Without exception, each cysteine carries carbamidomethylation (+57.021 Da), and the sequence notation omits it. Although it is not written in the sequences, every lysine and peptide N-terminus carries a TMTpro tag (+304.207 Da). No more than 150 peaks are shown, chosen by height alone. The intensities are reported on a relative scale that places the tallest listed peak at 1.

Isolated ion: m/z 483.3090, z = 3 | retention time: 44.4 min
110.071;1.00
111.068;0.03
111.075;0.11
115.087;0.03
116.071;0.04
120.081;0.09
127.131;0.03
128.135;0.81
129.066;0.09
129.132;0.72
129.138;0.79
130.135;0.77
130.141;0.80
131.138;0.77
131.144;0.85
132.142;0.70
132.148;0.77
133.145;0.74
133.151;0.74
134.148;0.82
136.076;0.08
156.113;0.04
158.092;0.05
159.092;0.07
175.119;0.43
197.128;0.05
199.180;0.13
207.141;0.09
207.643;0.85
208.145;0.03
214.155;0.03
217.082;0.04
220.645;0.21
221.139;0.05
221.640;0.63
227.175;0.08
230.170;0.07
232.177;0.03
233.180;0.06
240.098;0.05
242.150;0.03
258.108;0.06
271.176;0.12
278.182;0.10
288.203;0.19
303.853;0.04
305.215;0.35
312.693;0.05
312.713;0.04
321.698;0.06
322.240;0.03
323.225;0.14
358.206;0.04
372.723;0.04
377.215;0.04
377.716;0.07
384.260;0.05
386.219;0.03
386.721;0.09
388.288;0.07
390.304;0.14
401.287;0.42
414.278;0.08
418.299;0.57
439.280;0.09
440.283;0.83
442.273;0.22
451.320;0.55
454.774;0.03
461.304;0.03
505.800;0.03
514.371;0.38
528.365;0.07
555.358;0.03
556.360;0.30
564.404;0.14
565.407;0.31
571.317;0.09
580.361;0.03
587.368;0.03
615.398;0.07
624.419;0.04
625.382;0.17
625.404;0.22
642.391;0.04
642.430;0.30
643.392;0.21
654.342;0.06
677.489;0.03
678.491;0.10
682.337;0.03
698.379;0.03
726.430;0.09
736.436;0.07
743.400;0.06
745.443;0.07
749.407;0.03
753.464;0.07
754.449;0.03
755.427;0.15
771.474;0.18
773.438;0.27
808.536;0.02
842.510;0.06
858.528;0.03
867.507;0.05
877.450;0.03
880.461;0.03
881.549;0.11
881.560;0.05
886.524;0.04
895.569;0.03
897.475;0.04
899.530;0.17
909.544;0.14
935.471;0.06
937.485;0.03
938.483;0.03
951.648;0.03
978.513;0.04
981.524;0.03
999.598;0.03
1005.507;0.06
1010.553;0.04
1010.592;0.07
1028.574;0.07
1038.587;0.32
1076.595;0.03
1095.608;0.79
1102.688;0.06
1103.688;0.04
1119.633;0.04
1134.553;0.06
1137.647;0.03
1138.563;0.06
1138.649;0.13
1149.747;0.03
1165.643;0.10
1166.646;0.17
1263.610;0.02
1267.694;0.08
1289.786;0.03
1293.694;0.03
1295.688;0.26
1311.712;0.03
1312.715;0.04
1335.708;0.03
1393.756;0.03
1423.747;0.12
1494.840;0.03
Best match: IHSEILK (tentative, 50%) / HLSELLK (doubtful, 10%) / another sequence or form (tentative, 40%)
Measured neutral mass: 1446.905 Da
Ions assigned (first sequence): 110.071 (immonium H); 111.075 (immonium H M+1); 127.131 (reporter ion); 128.135 (reporter ion); 129.132 (reporter ion); 129.138 (reporter ion); 130.135 (reporter ion); 130.141 (reporter ion); 131.138 (reporter ion); 131.144 (reporter ion); 132.142 (reporter ion); 132.148 (reporter ion); 133.145 (reporter ion); 133.151 (reporter ion); 134.148 (reporter ion); 278.182 (b2²⁺); 305.215 (cleaved tag); 312.693 (b3-H2O²⁺); 321.698 (b3²⁺); 377.215 (b4-H2O²⁺); 386.219 (b4²⁺); 390.304 (a1); 418.299 (b1); 451.320 (y1); 555.358 (b2); 564.404 (y2); 642.391 (b3); 677.489 (y3)

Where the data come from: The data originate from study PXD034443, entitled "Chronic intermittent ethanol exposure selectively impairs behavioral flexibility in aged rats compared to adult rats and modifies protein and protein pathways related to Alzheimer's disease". Origin (species): Rattus norvegicus. The sample: material: hippocampus; time: aged (70 weeks old at start); tmt mix: ethanol gavage and water gavage rats; fraction: 8. The peptides result from digestion with trypsin. Spectra from Q Exactive HF.